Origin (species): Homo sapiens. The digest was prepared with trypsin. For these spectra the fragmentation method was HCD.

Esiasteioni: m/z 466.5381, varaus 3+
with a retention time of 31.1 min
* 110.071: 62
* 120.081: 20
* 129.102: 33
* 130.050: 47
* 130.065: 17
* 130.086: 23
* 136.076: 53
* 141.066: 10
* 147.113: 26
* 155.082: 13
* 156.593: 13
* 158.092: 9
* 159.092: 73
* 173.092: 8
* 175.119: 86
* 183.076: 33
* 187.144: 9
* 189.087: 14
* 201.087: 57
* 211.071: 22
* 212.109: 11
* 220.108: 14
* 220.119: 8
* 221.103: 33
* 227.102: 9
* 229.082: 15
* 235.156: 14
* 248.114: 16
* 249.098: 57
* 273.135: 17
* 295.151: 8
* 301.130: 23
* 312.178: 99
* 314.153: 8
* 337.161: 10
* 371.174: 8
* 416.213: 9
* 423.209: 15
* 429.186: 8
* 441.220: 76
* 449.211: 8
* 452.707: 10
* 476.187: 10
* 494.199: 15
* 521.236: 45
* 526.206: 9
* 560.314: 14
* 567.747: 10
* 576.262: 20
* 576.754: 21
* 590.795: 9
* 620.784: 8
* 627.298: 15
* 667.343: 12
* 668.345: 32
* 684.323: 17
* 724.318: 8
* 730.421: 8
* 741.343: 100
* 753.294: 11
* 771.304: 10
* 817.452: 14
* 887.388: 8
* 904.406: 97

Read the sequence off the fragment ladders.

Precursor m/z 466.5381, charge 3+, neutral mass 1396.592 Da.

y ladder as read from the C-terminus, with water plus a proton (19.018) as the base:
y1 175.119: +156.101 = R
y2 312.178: +137.059 = H
y3 441.220: +129.042 = E
y4 627.298: +186.078 = W
y5 684.323: +57.025 = G
y6 741.343: +57.020 = G
y7 904.406: +163.063 = Y
Spacing between the final y ion and MH+: 493.19 = an open gap

b ions: N-terminus first, starting mass one proton (1.007):
b2 229.082: +228.075 = possibly M + P, or N + N (order not shown)
b4 494.199: +265.117 = possibly H + Q (order not shown)
b 771.304: +277.105 = possibly N + Y (order not shown)

Sequence with mass gaps: (228.075 Da)(265.117 Da)YGGWEHR.

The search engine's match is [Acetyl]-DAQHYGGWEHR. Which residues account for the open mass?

228.075 Da is [Acetyl]-DA, whose residues add up to 228.075.
265.117 Da is QH, whose residues add up to 265.117.
Total: 1396.591 Da calculated, 1396.592 Da from the precursor.

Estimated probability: 99%
Peak assignments:
ion	m/z
imm. H	110.071
a1	130.050
imm. Y	136.076
y2²⁺	156.593
y1-NH3	158.092
imm. W	159.092
y1	175.119
a2	201.087
b2-H2O	211.071
y3-H2O²⁺	212.109
b2	229.082
int(HY-CO)	273.135
y2-NH3	295.151
int(HY)	301.130
y2	312.178
y4²⁺	314.153
int(AQH)	337.161
y6²⁺	371.174
y3-H2O	423.209
int(QHY)	429.186
y3	441.220
y7²⁺	452.707
b4-H2O	476.187
b4	494.199
y8²⁺	521.236
y9-H2O²⁺	576.262
y9-NH3²⁺	576.754
y10²⁺	620.784
y4	627.298
y5	684.323
y6-NH3	724.318
y6	741.343
b7-H2O	753.294
b7	771.304
y7	904.406